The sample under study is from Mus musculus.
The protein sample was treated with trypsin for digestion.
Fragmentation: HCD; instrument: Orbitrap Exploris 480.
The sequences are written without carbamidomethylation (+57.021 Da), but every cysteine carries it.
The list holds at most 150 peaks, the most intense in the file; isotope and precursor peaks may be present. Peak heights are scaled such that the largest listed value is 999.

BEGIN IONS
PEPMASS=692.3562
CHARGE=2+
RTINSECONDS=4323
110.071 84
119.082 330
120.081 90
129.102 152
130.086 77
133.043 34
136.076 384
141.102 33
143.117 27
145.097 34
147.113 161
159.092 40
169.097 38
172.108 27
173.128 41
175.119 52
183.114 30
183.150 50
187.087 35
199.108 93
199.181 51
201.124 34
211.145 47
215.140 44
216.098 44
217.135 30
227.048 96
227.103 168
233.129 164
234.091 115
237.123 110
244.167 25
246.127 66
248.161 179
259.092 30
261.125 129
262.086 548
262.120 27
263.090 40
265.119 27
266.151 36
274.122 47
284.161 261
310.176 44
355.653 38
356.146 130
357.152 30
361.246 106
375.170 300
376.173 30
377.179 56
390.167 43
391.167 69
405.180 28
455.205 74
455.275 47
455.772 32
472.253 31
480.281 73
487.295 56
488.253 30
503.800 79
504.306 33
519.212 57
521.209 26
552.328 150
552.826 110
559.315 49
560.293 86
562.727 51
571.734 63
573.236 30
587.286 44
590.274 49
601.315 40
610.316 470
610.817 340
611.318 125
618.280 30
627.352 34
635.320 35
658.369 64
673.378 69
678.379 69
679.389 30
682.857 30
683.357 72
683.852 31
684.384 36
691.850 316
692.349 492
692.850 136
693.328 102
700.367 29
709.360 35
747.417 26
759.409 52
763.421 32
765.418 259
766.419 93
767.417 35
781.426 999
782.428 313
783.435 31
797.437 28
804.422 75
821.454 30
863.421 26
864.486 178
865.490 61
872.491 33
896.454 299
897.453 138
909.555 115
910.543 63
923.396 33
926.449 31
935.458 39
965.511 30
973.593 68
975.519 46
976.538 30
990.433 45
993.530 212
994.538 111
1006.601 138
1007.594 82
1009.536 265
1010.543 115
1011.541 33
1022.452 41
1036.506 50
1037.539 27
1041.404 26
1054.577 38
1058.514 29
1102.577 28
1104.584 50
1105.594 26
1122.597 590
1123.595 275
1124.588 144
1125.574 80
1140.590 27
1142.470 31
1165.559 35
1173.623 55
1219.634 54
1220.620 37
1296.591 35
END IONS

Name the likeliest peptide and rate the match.
TCLIDPGFGLYK
Certainty: very strong

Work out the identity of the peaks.
120.081 imm. F, 129.102 y1-18, 130.086 y1-17, 133.043 imm. C(cam), 136.076 imm. Y, 147.113 y1, 234.091 a2, 246.127 int(CL-28), 262.086 b2, 262.120 int(GFG), 263.090 b2 isotope, 274.122 int(CL), 310.176 y2, 375.170 b3, 376.173 b3 isotope, 472.253 int(PGFGL), 480.281 y4, 488.253 b4, 610.316 y5-17, 611.318 y5-17 isotope, 627.352 y5, 635.320 int(PGFGLY), 692.349 precursor^2, 692.850 precursor^2 isotope, 781.426 y7, 782.428 y7 isotope, 783.435 y7 2nd isotope, 896.454 y8, 897.453 y8 isotope, 1009.536 y9, 1010.543 y9 isotope, 1011.541 y9 2nd isotope
Another precursor seems to contribute: PSQMEHAMETMMLTFHR (3+), giving 175.119 y1, 560.293 y4, 573.236 b5, 673.378 y5, 804.422 y6, 935.458 y7, 1036.506 y8, 1296.591 y10